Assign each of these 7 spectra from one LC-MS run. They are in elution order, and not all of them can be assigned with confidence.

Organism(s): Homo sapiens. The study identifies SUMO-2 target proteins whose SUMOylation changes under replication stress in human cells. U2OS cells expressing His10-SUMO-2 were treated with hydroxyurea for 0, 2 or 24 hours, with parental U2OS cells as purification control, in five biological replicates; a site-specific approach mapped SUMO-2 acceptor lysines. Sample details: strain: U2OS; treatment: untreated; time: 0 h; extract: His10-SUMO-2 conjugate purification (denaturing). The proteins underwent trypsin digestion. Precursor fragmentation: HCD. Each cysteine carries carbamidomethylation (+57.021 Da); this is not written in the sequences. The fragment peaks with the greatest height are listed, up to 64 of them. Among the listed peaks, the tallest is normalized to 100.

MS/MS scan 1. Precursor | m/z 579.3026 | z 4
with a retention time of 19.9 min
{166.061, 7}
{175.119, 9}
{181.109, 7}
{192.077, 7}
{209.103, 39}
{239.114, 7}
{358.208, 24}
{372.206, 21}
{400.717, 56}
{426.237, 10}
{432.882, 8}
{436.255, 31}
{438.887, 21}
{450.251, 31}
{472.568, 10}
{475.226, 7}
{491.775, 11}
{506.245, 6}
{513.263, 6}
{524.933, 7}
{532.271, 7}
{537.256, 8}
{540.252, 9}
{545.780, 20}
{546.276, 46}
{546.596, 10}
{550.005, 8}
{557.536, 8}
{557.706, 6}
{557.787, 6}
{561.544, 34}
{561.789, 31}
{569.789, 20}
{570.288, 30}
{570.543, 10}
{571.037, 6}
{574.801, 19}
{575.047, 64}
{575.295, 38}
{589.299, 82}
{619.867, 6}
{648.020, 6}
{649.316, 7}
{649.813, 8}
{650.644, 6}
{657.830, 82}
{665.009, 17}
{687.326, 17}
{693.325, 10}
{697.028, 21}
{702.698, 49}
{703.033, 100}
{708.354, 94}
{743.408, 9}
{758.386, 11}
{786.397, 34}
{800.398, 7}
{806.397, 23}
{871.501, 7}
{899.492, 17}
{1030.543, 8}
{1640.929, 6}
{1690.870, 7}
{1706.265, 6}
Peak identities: y1 at 175.119, y6 at 806.397, y9^2 at 545.780, y10^2 at 589.299, y11^2 at 657.830, y11^3 at 438.887, y12^2 at 708.354, y12^3 at 472.568, y14^2 at 786.397, y15^3 at 570.288, y17^3 at 665.009, y18^3 at 702.698, y19^4 at 561.544, b2 at 209.103, b6 at 743.408, b6^2 at 372.206, b7^2 at 400.717, b8 at 899.492, b8^2 at 450.251, y11-NH3^2 at 649.316, b9-H2O^2 at 491.775, a2 at 181.109, a8 at 871.501, precursor-H2O^4 at 574.801, precursor-NH3^4 at 575.047, int TH at 239.114, precursor-NH3^4 iso1 at 575.295, y11-NH3^2 iso1 at 649.813, y18^3 iso1 at 703.033
Leading candidate: AHLRQHGVTHSGARPFQCVR
Estimated confidence: very strong, 99%
Also possible: none close

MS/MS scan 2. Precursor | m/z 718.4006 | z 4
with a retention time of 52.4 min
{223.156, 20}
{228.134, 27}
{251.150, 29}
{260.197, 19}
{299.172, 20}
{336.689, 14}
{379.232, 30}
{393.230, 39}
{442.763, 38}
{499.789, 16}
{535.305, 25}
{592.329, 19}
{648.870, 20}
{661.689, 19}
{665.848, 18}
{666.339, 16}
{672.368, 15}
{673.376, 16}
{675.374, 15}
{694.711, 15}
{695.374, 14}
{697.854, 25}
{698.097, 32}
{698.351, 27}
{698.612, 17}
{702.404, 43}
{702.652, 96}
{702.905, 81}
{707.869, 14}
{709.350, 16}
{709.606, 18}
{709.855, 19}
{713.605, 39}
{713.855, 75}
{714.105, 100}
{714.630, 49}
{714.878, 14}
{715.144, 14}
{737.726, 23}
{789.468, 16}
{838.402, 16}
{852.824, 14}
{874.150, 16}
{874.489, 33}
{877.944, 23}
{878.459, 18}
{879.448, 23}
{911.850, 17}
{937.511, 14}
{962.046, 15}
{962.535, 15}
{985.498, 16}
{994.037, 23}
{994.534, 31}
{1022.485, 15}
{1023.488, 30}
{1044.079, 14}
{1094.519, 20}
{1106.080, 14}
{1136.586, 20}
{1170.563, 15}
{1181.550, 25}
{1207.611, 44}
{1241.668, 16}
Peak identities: y2 at 260.197, y7 at 789.468, y19^2 at 994.037, y24^3 at 874.150, y25^3 at 911.850, b2 at 251.150, b4 at 535.305, b5 at 672.368, b5^2 at 336.689, b6^2 at 393.230, b7^2 at 442.763, b8^2 at 499.789, b10^2 at 592.329, b11^2 at 648.870, b18^3 at 661.689, b19^3 at 694.711, b20^2 at 1106.080, b20^3 at 737.726, a2 at 223.156, precursor-CH4SO^4 at 702.404, int ANL at 299.172, precursor-CH4SO^4 iso1 at 702.652, precursor-CH4SO^4 iso2 at 702.905, y24^3 iso1 at 874.489, y19^2 iso1 at 994.534
Leading candidate: HLQRHIVNANLPRTGAGM[Oxidation]VEVTSLLK
Estimated confidence: very strong, 99%
Also possible: none close

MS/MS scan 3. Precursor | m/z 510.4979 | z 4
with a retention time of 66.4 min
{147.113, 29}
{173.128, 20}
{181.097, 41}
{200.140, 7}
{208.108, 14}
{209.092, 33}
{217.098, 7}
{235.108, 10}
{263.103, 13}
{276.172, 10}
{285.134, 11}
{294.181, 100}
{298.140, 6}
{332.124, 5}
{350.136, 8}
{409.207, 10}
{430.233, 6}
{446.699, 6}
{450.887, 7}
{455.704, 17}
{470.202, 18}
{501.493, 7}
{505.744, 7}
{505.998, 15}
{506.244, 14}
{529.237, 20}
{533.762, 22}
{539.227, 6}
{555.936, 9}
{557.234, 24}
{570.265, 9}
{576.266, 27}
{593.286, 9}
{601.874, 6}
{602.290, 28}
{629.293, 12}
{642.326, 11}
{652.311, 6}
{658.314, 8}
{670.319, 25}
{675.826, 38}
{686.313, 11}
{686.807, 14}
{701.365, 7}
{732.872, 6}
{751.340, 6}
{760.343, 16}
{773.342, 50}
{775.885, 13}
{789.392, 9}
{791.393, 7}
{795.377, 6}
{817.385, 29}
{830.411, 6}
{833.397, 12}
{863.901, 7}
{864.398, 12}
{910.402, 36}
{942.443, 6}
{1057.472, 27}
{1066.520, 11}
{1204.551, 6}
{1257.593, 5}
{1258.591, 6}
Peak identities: y1 at 147.113, y2 at 294.181, y3 at 409.207, y9 at 1066.520, y9^2 at 533.762, y10^2 at 602.290, y11^2 at 675.826, y11^3 at 450.887, y13^2 at 775.885, y14^2 at 833.397, y14^3 at 555.936, y2-H2O at 276.172, y10-H2O^2 at 593.286, b2-H2O at 208.108, b2-NH3 at 209.092, b4-H2O at 470.202, b5-H2O at 557.234, b6-H2O at 670.319, b7-H2O at 817.385, b15-H2O^2 at 863.901, precursor-H2O^4 at 505.744, int FD-CO at 235.108, int FD at 263.103, int FH at 285.134, int FDS-H2O at 332.124, int FDS at 350.136, precursor-H2O^4 iso1 at 505.998, precursor-H2O^4 iso2 at 506.244, b15-H2O^2 iso1 at 864.398
Leading candidate: QPFDSIFHSVRAEDDFK via the M+1 peak
Estimated confidence: strong, 90%
Also possible: none close

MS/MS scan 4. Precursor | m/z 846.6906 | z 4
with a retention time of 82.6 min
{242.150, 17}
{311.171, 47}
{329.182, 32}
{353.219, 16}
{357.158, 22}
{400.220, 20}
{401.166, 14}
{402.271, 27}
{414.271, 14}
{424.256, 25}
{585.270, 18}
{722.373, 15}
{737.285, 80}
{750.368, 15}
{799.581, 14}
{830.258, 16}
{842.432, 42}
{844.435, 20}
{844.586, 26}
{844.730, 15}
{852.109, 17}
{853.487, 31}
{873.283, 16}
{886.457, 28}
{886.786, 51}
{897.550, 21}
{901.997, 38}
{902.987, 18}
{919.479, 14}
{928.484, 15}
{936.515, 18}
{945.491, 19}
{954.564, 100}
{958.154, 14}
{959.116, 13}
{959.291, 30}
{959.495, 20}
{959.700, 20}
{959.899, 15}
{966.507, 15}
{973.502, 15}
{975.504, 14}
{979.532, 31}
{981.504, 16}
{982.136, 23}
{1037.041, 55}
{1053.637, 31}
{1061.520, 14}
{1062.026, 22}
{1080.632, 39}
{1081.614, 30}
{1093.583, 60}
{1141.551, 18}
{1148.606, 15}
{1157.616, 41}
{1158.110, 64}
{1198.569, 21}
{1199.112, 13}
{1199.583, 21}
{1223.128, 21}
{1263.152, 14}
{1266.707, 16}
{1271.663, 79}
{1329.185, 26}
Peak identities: y4 at 402.271, y8 at 853.487, y11 at 1080.632, y13 at 1266.707, y19^2 at 979.532, y20^2 at 1037.041, y21^2 at 1093.583, y22^2 at 1157.616, y23^2 at 1223.128, y24^2 at 1271.663, y25^2 at 1329.185, y25^3 at 886.457, y26^3 at 919.479, y28^3 at 981.504, b3 at 242.150, b4 at 329.182, b9 at 842.432, b12 at 1198.569, y22-H2O^2 at 1148.606, y24-NH3^2 at 1263.152, b4-H2O at 311.171, b5-H2O at 424.256, int PMQ at 357.158, int ADVD at 401.166, int PMQLD at 585.270, y25^3 iso1 at 886.786, y22^2 iso1 at 1158.110, b12 iso1 at 1199.583
Leading candidate: IGASLADVDPMQLDSSVRFDSVGGLSNHIAALK
Estimated confidence: strong, 90%
Also possible: none close

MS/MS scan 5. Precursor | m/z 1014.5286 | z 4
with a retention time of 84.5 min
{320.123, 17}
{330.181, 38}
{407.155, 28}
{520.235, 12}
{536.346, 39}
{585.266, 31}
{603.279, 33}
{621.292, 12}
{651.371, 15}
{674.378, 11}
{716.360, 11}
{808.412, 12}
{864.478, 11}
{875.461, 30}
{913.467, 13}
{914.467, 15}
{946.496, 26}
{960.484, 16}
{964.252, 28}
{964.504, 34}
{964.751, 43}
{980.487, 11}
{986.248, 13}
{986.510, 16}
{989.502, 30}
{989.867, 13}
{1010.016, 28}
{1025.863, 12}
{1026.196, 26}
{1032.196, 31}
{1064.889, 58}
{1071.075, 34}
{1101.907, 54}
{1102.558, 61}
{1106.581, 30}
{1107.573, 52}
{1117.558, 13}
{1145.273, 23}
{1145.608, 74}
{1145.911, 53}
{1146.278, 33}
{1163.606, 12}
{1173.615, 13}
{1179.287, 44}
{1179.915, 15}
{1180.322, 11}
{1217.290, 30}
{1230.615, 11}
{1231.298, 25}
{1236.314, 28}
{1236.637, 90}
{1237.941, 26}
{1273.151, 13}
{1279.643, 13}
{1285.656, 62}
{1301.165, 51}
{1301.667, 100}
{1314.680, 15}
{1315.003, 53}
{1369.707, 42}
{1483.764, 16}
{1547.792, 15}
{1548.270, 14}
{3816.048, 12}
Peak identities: y4 at 536.346, y5 at 651.371, y7 at 875.461, y8 at 946.496, y15^2 at 864.478, y20^2 at 1071.075, y22^2 at 1163.606, y25^2 at 1301.165, y26^2 at 1369.707, y26^3 at 913.467, y30^3 at 1064.889, y31^3 at 1107.573, y32^3 at 1145.273, y34^3 at 1217.290, y35^3 at 1236.314, y36^4 at 964.252, b5 at 520.235, b6 at 621.292, b22^2 at 1106.581, b3-H2O at 330.181, b6-H2O at 603.279, b7-H2O at 716.360, precursor-NH3^4 at 1010.016, int FGD at 320.123, int SFGD at 407.155, y36^4 iso1 at 964.504, y36^4 iso2 at 964.751, y32^3 iso1 at 1145.608, y25^2 iso1 at 1301.667
Leading candidate: LSFGDTLQVQNIHGAFNALGGADRLTSNPLASHDYILK via the M+1 peak
Estimated confidence: weak, 40%
Also possible: LSFGDTLQVQN[Deamidated]IHGAFNALGGADRLTSNPLASHDYILK (very weak, 35%); LSFGDTLQVQNIHGAFN[Deamidated]ALGGADRLTSNPLASHDYILK (very weak, 5%); LSFGDTLQVQ[Deamidated]NIHGAFNALGGADRLTSNPLASHDYILK (very weak, 5%)

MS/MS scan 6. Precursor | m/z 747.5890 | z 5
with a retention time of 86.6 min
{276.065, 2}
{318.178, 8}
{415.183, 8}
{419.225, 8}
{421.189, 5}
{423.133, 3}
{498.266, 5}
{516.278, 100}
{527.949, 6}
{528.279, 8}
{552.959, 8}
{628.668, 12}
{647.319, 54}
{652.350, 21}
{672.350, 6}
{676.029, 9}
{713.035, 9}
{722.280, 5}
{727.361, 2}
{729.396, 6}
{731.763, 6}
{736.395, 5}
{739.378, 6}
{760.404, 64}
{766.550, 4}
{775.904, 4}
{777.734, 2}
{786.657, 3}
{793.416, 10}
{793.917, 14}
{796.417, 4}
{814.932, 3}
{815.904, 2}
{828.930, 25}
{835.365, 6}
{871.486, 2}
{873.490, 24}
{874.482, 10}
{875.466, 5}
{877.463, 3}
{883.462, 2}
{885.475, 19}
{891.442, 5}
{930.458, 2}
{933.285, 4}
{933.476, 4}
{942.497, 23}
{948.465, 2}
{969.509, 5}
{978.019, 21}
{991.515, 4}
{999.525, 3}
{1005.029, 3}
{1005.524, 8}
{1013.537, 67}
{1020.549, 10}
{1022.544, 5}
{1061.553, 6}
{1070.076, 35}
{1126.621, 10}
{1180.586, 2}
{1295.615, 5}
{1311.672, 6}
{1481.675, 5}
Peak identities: y4 at 318.178, y5 at 419.225, y6 at 516.278, y7 at 647.319, y8 at 760.404, y9 at 873.490, y10 at 1020.549, y11 at 1180.586, y12 at 1295.615, y14 at 1481.675, b11^2 at 672.350, b13^2 at 793.416, b14^2 at 828.930, b14^3 at 552.959, b15^2 at 885.475, b16^2 at 942.497, b16^3 at 628.668, b17^2 at 978.019, b17^3 at 652.350, b18^2 at 1013.537, b18^3 at 676.029, b19^2 at 1070.076, b20^2 at 1126.621, y6-H2O at 498.266, b17-NH3^2 at 969.509, b18-NH3^2 at 1005.029, b19-NH3^2 at 1061.553, int DC at 276.065, int LGED at 415.183, int CFI at 421.189, int DCF at 423.133, b13^2 iso1 at 793.917, b18-NH3^2 iso1 at 1005.524
Leading candidate: KFGLHNFRTNQLEAINAALLGEDCFILMPTGGGK via the M+1 peak
Estimated confidence: strong, 90%
Also possible: none close

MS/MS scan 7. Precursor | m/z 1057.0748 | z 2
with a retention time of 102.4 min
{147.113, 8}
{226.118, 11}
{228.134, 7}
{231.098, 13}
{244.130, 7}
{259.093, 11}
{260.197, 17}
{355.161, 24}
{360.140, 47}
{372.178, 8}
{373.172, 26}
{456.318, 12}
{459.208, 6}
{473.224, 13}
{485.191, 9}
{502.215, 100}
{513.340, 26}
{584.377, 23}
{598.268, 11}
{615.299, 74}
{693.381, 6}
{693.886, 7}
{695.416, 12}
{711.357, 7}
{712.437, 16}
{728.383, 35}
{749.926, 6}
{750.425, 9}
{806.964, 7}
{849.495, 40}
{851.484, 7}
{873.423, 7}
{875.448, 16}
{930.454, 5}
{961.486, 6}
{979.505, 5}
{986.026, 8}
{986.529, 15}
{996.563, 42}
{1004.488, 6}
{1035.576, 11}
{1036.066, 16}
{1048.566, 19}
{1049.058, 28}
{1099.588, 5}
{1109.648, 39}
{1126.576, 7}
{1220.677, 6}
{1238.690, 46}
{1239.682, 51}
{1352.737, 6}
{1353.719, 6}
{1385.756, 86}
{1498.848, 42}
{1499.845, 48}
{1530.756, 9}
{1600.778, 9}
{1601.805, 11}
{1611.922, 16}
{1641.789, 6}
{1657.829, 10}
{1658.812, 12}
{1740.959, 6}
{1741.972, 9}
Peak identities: y1 at 147.113, y2 at 260.197, y4 at 456.318, y5 at 513.340, y6 at 584.377, y7 at 712.437, y8 at 849.495, y9 at 996.563, y10 at 1109.648, y11 at 1238.690, y12 at 1385.756, y12^2 at 693.381, y13 at 1498.848, y13^2 at 749.926, y14 at 1611.922, y15 at 1740.959, y17^2 at 986.026, b2 at 244.130, b3 at 373.172, b4 at 502.215, b5 at 615.299, b6 at 728.383, b7 at 875.448, b8 at 1004.488, b14 at 1657.829, y7-NH3 at 695.416, y11-H2O at 1220.677, b2-H2O at 226.118, b3-H2O at 355.161, precursor-NH3^2 at 1048.566, int TE at 231.098, int EE at 259.093, int TEE at 360.140, int EEL at 372.178, int TEEL at 473.224, y12^2 iso1 at 693.886, y13^2 iso1 at 750.425, y17^2 iso1 at 986.529, y13 iso1 at 1499.845, y15 iso1 at 1741.972
Leading candidate: [Carbamyl]-VTEELLFELFHQAGPVIK
Estimated confidence: very strong, 99%
Also possible: none close